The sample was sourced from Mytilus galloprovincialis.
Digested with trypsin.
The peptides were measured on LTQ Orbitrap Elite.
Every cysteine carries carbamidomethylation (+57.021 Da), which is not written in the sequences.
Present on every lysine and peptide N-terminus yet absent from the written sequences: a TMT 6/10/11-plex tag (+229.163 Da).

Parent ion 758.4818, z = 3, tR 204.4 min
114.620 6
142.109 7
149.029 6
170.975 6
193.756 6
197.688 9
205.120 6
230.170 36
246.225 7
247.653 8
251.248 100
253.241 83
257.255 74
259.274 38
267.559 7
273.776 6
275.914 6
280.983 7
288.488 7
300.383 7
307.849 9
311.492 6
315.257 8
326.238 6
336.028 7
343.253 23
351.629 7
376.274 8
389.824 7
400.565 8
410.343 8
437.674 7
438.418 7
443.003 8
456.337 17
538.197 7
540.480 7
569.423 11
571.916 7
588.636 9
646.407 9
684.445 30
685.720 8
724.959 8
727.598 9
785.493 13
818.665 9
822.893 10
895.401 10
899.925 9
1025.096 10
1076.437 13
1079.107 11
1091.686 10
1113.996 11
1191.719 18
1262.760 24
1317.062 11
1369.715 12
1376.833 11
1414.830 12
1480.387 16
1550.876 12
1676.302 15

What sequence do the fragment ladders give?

Precursor at m/z 758.4818 and 3+, hence neutral mass 2272.424 Da.

In the y series, reading runs from the C-terminus and begins at water plus a proton (19.018):
y1 376.274: +357.256 = K(+229.16)
y? 1191.719: +815.445 = an open gap
y? 1262.760: +71.041 = A
Going from the last y ion to the whole peptide (MH+): 1010.67 = an open gap

b ladder as read from the N-terminus, with a proton (1.007) as the base:
b1 343.253: +342.246 = L/I with the terminal +229.16
b2 456.337: +113.084 = L/I
b3 569.423: +113.086 = L/I
b4 684.445: +115.022 = D
b5 785.493: +101.048 = T

b 785.493 plus y 1262.760 differs from the neutral mass plus two protons by 226.19 = possibly L/I + L/I

From these steps alone: LLLDT{226.19}A{815.445}K. L is written for L/I.

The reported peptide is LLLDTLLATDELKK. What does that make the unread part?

226.19 Da is LL, whose residues add up to 226.168.
815.445 Da is TDELK[TMT6plex], whose residues add up to 815.459.
Total: 2272.423 Da calculated, 2272.424 Da from the precursor.

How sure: 99%
Marked peaks: 230.170 (intact tag); 315.257 (a1+); 343.253 (b1+); 376.274 (y1+); 456.337 (b2+); 569.423 (b3+); 684.445 (b4+); 785.493 (b5+); 1191.719 (y6+); 1262.760 (y7+)